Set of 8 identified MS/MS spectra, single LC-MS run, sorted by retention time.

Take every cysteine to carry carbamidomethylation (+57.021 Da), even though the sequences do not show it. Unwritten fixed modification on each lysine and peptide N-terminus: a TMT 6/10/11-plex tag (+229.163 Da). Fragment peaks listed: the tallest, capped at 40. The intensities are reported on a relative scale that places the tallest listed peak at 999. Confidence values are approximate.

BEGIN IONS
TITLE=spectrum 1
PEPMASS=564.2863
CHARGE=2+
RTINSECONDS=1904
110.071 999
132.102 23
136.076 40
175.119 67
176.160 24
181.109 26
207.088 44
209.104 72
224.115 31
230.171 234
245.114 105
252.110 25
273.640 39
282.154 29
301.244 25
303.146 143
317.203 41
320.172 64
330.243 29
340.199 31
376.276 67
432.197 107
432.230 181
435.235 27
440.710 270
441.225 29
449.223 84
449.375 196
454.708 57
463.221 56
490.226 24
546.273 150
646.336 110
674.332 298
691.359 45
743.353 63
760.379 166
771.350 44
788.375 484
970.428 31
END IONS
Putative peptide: SDNQNHAL, 0.99
Assigned peaks: imm(H) at 110.071, y1 at 132.102, internal HA-CO at 181.109, internal HA at 209.104, internal NH-CO at 224.115, whole tag at 230.171, internal NH at 252.110, b1 at 317.203, y3 at 340.199, b2 at 432.230, b6-NH3²⁺ at 454.708, b6²⁺ at 463.221, b7-NH3²⁺ at 490.226, b3 at 546.273, a4 at 646.336, b4 at 674.332, a5 at 760.379, b5-NH3 at 771.350, b5 at 788.375

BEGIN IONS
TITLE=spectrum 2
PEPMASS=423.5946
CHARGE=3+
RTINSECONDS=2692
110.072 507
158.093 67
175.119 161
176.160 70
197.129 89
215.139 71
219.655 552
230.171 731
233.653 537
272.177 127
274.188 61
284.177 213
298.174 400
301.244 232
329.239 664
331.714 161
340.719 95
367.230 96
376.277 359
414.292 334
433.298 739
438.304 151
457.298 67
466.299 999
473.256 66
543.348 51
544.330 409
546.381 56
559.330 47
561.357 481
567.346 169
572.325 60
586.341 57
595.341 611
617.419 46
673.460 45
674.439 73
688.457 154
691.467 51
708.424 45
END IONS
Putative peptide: VHEIQGK, 0.99
Assigned peaks: imm(H) at 110.072, whole tag at 230.171, b2²⁺ at 233.653, b3²⁺ at 298.174, a1 at 301.244, b1 at 329.239, y1 at 376.277, y2 at 433.298, a2 at 438.304, b2 at 466.299, y3-H2O at 543.348, y3-NH3 at 544.330, y3 at 561.357, a3 at 567.346, b3 at 595.341, y4 at 674.439, b4 at 708.424

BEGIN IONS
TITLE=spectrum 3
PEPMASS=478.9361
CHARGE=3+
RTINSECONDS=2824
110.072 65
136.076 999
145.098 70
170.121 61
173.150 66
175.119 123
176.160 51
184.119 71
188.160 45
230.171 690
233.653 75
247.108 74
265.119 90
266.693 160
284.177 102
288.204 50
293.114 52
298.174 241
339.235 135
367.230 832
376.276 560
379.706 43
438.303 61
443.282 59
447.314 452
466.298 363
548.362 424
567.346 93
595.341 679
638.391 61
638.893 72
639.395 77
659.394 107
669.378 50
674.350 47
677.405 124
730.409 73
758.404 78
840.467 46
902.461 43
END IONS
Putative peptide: HVEYETAK, 0.99
Assigned peaks: imm(H) at 110.072, imm(Y) at 136.076, b1²⁺ at 184.119, whole tag at 230.171, b2²⁺ at 233.653, internal EY-CO at 265.119, internal EY at 293.114, b3²⁺ at 298.174, a1 at 339.235, b1 at 367.230, y1 at 376.276, b4²⁺ at 379.706, a2 at 438.303, y2 at 447.314, b2 at 466.298, y3 at 548.362, a3 at 567.346, b3 at 595.341, y4-H2O at 659.394, y4 at 677.405, a4 at 730.409, b4 at 758.404, y5 at 840.467

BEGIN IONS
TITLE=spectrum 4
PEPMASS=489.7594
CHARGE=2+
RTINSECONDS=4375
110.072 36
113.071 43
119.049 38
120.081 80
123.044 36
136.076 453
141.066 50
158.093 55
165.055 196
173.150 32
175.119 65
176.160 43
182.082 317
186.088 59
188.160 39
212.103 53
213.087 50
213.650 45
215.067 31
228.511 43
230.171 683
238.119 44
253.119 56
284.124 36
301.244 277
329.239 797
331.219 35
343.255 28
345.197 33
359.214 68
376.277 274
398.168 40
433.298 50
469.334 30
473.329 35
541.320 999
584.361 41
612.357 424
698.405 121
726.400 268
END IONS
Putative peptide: VPDANAY, 0.95
Assigned peaks: imm(Y) at 136.076, internal AN-CO at 158.093, y1 at 182.082, internal AN at 186.088, internal PD at 213.087, whole tag at 230.171, y2 at 253.119, internal PDA at 284.124, a1 at 301.244, b1 at 329.239, internal PDAN at 398.168, b3 at 541.320, a4 at 584.361, b4 at 612.357, a5 at 698.405, b5 at 726.400

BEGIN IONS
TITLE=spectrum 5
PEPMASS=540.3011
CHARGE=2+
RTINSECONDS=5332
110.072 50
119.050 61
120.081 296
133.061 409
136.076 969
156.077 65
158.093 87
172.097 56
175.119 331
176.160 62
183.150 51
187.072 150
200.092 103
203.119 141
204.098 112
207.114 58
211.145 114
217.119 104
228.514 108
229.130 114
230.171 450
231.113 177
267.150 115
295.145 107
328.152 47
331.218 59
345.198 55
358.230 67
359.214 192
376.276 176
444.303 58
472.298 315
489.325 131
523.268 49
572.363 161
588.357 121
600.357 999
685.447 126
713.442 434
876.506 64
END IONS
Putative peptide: ELQLYAN, 0.99
Assigned peaks: y1 at 133.061, imm(Y) at 136.076, y2-NH3 at 187.072, y2 at 204.098, whole tag at 230.171, a1 at 331.218, b1 at 359.214, a2 at 444.303, b2 at 472.298, a3 at 572.363, b3 at 600.357, a4 at 685.447, b4 at 713.442, b5 at 876.506

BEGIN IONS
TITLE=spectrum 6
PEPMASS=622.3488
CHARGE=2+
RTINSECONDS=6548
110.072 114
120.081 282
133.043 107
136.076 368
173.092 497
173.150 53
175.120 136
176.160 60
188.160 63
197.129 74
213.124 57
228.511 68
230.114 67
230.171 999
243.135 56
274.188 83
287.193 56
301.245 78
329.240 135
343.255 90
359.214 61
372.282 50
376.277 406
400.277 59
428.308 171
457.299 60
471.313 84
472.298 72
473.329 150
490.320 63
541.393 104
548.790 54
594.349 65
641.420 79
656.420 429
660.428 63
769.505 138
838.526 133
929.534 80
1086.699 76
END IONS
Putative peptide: VVIDLCAAPG, 0.99
Assigned peaks: imm(C(cam)) at 133.043, y2 at 173.092, whole tag at 230.171, a1 at 301.245, b1 at 329.240, b2 at 428.308, b3 at 541.393, b4 at 656.420, b5 at 769.505, b6 at 929.534

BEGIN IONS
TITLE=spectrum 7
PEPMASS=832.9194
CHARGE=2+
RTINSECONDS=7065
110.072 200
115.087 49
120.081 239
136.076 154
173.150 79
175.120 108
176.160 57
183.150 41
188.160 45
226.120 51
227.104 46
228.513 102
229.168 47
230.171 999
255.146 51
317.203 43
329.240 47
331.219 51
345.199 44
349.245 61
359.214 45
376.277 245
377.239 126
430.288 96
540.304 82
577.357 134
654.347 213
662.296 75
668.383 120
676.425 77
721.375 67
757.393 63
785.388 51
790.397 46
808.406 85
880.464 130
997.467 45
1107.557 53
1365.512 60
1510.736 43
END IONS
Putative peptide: FYNMPDYEK, 0.99
Assigned peaks: imm(F) at 120.081, imm(Y) at 136.076, whole tag at 230.171, a1 at 349.245, y1 at 376.277, b1 at 377.239, b2 at 540.304, b3 at 654.347, y3 at 668.383, a4 at 757.393, b4 at 785.388, y5 at 880.464, b6 at 997.467

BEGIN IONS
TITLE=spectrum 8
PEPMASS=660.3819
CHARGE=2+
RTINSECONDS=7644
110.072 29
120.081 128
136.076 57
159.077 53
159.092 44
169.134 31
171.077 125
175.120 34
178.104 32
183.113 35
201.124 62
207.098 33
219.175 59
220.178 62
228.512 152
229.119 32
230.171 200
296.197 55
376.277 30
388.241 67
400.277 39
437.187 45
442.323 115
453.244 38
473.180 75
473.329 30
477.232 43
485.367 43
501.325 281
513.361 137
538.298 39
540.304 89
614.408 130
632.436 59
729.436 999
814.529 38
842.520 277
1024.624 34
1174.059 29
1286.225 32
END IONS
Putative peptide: SALLDLLSAST, 0.99
Assigned peaks: internal SA at 159.077, internal LS-H2O at 183.113, internal LS at 201.124, y2 at 207.098, internal LD at 229.119, whole tag at 230.171, b2 at 388.241, a3 at 473.329, b3 at 501.325, b4 at 614.408, b5 at 729.436, a6 at 814.529, b6 at 842.520, b8-H2O at 1024.624

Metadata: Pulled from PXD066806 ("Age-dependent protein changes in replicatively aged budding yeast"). This one is from Saccharomyces cerevisiae. Sample conditions: strain: BY4743 (diploid); material: isolated nuclei. The digestion used trypsin. Instrument for these spectra: Q Exactive.